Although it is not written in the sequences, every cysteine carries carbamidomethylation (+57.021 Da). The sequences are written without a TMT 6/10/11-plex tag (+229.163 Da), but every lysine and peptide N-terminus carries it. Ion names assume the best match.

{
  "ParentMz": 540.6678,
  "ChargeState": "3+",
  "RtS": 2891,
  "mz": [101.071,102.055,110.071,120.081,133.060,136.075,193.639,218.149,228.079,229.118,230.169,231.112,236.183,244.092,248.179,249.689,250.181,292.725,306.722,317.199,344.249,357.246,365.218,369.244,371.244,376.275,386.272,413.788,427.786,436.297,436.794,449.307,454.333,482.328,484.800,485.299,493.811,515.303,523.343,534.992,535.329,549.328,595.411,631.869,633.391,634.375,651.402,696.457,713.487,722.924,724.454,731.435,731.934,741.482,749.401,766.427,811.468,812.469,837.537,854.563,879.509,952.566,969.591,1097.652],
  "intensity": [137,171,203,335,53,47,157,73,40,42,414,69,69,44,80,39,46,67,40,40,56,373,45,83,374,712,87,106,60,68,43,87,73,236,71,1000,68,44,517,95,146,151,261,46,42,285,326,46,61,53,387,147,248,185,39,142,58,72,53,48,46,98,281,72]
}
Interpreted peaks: Imm-Q at 101.07 | Imm-E at 102.06 | Imm-F at 120.08 | b1^2 at 193.64 | internal LD at 229.12 | cleaved tag at 230.17 | internal DQ at 244.09 | b2^2 at 250.18 | b3^2 at 306.72 | b4^2 at 371.24 | y1 at 376.28 | b1 at 386.27 | b5^2 at 427.79 | b2-17 at 482.33 | b6^2 at 485.30 | y2 at 523.34 | precursor-17^3 at 534.99 | precursor-17^3 M+1 at 535.33 | b7^2 at 549.33 | b3-17 at 595.41 | y3-18 at 633.39 | y3-17 at 634.38 | y3 at 651.40 | a4 at 713.49 | b4-17 at 724.45 | b4 at 741.48 | y4-17 at 749.40 | y4 at 766.43 | b5-17 at 837.54 | b5 at 854.56 | y5 at 879.51 | b6-17 at 952.57 | b6 at 969.59 | b7 at 1097.65
Suggested sequence: RILELDQFK 99%
Modified residues: only the fixed ones
Molecular formula: C69[13C]8H128N16[15N]2O19
Calculated monoisotopic mass: 1618.9812 Da
Matched intensity: 73%
Source protein: X-ray repair cross-complementing protein 6 (XRCC6, P12956)
Species: Homo sapiens
Measured neutral mass: 1618.982 Da

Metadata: Taxon: Homo sapiens. Proteins were digested with trypsin. For these measurements the instrument was Q Exactive and fragmentation was done by HCD.